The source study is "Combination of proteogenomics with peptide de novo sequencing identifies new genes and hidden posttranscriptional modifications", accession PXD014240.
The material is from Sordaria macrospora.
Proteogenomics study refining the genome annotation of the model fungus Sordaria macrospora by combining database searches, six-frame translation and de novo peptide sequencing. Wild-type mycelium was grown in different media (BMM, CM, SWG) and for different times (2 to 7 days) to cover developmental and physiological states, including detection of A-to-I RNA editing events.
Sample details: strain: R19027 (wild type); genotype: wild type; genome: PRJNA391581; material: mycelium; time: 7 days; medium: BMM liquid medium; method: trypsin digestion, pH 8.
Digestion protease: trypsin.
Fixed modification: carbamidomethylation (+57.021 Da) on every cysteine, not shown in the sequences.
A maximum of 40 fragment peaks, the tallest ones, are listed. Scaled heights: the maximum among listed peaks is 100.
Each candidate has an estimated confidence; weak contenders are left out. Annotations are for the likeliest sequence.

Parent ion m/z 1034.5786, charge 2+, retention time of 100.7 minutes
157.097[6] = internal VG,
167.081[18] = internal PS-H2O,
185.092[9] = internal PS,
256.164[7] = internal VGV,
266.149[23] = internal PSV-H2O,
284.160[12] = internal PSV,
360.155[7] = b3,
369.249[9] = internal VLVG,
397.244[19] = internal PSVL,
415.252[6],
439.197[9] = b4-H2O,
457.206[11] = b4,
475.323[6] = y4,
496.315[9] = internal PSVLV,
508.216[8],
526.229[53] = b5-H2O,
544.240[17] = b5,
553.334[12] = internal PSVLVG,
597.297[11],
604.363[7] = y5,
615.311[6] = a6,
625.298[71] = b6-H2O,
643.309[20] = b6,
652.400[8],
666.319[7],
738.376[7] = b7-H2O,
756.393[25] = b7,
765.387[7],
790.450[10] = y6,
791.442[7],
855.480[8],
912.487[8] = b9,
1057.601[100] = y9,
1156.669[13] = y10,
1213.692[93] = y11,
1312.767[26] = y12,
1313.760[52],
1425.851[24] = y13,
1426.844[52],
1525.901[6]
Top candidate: (pyro)-EFTPSVLVGVPAVWETVKK
Confidence: 0.70